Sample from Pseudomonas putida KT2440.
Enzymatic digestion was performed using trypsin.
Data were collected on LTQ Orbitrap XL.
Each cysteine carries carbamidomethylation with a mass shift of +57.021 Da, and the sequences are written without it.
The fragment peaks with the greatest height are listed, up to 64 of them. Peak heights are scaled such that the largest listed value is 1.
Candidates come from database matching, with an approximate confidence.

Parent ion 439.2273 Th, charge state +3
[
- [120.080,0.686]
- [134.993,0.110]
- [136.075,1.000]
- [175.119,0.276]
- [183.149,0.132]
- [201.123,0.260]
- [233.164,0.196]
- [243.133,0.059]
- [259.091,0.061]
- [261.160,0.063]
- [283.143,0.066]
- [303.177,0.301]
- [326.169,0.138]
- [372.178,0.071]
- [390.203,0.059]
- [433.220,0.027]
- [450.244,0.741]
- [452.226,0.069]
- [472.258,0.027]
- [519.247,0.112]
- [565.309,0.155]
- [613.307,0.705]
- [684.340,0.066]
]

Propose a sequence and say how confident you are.
1. FLEELAYFQR (99%)

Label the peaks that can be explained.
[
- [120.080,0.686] immonium F
- [134.993,0.110] unassigned
- [136.075,1.000] immonium Y
- [175.119,0.276] y1
- [183.149,0.132] unassigned
- [201.123,0.260] unassigned
- [233.164,0.196] a2
- [243.133,0.059] internal LE
- [259.091,0.061] internal EE
- [261.160,0.063] b2
- [283.143,0.066] unassigned
- [303.177,0.301] y2
- [326.169,0.138] unassigned
- [372.178,0.071] internal LEE
- [390.203,0.059] b3
- [433.220,0.027] precursor-H2O³⁺
- [450.244,0.741] y3
- [452.226,0.069] unassigned
- [472.258,0.027] unassigned
- [519.247,0.112] b4
- [565.309,0.155] unassigned
- [613.307,0.705] y4
- [684.340,0.066] y5
]

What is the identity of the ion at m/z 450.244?
The ion y3 gives the peak at m/z 450.244; it corresponds to the last 3 residues (FQR), charge 1+.

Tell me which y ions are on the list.
y1, y2, y3, y4 and y5.